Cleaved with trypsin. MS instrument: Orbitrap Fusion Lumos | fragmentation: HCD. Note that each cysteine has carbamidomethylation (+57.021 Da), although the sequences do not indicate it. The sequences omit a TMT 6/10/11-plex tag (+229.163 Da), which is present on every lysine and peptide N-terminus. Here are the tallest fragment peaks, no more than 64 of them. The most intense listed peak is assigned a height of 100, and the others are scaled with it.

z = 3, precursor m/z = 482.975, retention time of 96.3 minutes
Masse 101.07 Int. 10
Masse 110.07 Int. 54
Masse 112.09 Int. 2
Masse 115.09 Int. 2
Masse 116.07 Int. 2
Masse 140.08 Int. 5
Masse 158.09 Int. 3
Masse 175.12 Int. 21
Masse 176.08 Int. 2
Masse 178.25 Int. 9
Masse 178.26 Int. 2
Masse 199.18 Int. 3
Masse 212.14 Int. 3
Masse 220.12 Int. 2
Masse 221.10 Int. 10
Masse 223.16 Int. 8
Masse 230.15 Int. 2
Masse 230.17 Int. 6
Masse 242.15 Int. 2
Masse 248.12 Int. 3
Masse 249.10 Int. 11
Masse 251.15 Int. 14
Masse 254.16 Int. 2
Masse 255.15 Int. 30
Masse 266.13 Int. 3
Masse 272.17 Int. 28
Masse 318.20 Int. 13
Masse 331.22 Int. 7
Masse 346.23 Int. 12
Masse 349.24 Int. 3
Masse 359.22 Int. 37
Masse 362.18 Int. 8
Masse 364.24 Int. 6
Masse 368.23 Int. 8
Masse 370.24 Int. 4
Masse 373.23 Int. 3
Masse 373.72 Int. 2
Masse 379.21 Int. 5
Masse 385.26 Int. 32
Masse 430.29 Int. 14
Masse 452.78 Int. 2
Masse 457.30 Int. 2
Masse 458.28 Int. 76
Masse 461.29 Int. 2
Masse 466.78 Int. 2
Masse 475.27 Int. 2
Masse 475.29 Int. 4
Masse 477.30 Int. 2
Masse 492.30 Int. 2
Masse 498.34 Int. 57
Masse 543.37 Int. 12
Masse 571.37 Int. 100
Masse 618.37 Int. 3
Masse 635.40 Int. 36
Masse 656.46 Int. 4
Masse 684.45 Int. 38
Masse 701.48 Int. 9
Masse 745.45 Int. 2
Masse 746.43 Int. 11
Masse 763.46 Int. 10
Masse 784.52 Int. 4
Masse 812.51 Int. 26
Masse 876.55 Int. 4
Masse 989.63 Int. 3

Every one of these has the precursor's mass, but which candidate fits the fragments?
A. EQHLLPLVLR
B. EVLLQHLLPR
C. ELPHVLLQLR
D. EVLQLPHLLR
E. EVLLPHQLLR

Choose B, EVLLQHLLPR.

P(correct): 0.99
Explained peaks:
y1 +R: 175.12
y2 +P: 272.17
y3 +L: 385.26
y4 +L: 498.34
y5 +H: 635.40
y5^2: 318.20
y6 +Q: 763.46
y7 +L: 876.55
y8 +L: 989.63
b1 +E: 359.22
b2 +V: 458.28
b3 +L: 571.37
b4 +L: 684.45
b5 +Q: 812.51
b6^2 +H: 475.29
y1-NH3: 158.09
y2-H2O: 254.16
y2-NH3: 255.15
y3-NH3: 368.23
y5-NH3: 618.37
y6-NH3: 746.43
y6-NH3^2: 373.72
b6-NH3^2: 466.78
a1: 331.22
a2: 430.29
a3: 543.37
a4: 656.46
a5: 784.52
prec-NH3^3: 477.30
internal HL-CO: 223.16
internal LQ: 242.15
internal HL: 251.15
internal QH: 266.13
internal HLL: 364.24
internal LQH: 379.21
internal HLLP: 461.29
internal LLQH: 492.30
immonium Q: 101.07
immonium H: 110.07
immonium R-NH3: 112.09
whole tag: 230.17